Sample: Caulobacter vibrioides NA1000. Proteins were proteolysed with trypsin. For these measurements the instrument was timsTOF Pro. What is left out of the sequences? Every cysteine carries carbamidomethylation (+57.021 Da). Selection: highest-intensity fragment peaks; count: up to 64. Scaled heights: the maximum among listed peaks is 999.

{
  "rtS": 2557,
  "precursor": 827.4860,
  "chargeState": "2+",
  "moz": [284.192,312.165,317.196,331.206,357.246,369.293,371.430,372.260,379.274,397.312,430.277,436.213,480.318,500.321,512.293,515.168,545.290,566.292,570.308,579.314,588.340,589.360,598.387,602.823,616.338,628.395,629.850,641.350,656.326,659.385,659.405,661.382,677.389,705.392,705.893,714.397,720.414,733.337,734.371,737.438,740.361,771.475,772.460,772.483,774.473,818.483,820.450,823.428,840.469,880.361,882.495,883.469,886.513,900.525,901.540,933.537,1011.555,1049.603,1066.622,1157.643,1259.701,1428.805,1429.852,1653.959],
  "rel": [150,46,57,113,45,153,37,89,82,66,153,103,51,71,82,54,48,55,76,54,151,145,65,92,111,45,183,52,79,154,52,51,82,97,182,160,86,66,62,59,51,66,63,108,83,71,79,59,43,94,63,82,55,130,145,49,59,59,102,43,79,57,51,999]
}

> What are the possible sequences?
LLGLTQQQLAGTVGVR
Match confidence: almost certain

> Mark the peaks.
284.192: b3 | 331.206: y3 | 379.274: b4-H2O | 430.277: y4 | 480.318: b5-H2O | 570.308: y11-NH3++ | 588.340: y6 | 659.385: y7 | 677.389: y13-NH3++ | 705.392: y14-H2O++ | 705.893: y14-NH3++ | 714.397: y14++ | 772.460: y8 | 818.483: precursor-H2O++ | 882.495: b8 | 900.525: y9 | 1011.555: y10-NH3 | 1049.603: b10-NH3 | 1066.622: b10 | 1653.959: precursor